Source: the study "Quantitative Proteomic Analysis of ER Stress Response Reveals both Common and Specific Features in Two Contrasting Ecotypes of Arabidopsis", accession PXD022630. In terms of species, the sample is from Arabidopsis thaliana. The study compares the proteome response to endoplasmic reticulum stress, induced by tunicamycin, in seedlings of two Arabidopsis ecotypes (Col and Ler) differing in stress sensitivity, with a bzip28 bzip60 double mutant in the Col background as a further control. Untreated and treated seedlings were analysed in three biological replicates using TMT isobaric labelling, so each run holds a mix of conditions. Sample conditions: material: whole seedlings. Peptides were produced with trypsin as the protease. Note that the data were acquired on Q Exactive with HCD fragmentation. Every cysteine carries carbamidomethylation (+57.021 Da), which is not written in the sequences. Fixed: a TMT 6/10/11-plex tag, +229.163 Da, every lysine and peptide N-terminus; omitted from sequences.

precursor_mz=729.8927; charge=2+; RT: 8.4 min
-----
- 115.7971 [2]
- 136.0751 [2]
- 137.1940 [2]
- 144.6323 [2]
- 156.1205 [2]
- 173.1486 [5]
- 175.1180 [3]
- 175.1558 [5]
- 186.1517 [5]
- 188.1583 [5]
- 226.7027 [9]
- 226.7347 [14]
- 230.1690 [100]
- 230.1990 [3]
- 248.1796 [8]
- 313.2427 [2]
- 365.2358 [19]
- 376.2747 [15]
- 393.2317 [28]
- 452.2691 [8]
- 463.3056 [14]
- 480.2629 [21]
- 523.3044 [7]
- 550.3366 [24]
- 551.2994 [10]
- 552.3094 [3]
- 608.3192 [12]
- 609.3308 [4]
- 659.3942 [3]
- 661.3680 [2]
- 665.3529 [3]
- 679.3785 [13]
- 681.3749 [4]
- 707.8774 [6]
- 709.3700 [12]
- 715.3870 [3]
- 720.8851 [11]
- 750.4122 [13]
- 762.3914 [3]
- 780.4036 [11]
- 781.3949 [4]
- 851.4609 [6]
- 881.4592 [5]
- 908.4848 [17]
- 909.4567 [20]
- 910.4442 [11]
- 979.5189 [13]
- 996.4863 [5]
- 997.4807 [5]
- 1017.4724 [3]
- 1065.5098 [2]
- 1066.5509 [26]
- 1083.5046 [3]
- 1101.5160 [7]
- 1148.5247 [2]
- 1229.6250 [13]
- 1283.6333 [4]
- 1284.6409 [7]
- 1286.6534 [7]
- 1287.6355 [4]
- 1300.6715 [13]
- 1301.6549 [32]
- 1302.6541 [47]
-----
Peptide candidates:
#1 YSAGTAESSK - almost certain, 99%
Mods: only the fixed ones
Calculated monoisotopic mass: 1457.7768 Da
Share of listed intensity explained: 62%
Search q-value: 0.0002
Residues whose order the peaks leave open: none
Identified fragments: 136.0751 [imm Y]; 230.1690 [intact tag]; 365.2358 [a1]; 376.2747 [y1]; 393.2317 [b1]; 452.2691 [a2]; 463.3056 [y2]; 480.2629 [b2]; 523.3044 [a3]; 550.3366 [y3]; 551.2994 [b3]; 552.3094 [b3 isotope]; 608.3192 [b4]; 609.3308 [b4 isotope]; 661.3680 [y4-H2O]; 679.3785 [y4]; 681.3749 [a5]; 709.3700 [b5]; 720.8851 [prec-H2O++]; 750.4122 [y5]; 762.3914 [b6-H2O]; 780.4036 [b6]; 781.3949 [b6 isotope]; 851.4609 [y6]; 908.4848 [y7]; 979.5189 [y8]; 996.4863 [b8]; 997.4807 [b8 isotope]; 1066.5509 [y9]; 1083.5046 [b9]